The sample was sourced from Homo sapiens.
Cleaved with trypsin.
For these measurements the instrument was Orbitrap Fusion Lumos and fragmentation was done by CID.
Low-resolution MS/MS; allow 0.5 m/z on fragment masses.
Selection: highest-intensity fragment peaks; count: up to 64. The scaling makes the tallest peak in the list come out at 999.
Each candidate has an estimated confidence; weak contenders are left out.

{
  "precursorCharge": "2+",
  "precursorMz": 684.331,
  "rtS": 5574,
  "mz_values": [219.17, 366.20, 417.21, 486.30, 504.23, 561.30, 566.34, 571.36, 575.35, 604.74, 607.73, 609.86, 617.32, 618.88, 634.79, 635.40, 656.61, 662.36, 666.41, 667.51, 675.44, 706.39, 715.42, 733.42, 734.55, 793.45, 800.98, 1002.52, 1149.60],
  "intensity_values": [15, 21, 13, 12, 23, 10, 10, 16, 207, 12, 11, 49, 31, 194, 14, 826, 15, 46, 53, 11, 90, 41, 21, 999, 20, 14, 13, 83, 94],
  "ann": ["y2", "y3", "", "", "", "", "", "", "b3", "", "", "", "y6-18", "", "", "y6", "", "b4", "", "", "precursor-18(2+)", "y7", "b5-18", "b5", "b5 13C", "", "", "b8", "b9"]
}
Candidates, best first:
#1 [+229.1629]-ESESAPGDFSL [99%]
Modified residues: a TMT 6/10/11-plex tag on the N-terminus
Molecular formula: C56[13C]4H91N12[15N]O23
Share of listed intensity explained: 84%
Bond coverage: 5 of 10
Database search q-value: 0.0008
Observed mass: 1366.647 Da
Termini: one end was not made by the enzyme
Residues the ladder does not order: E1-E3, P6-D8, S10-L11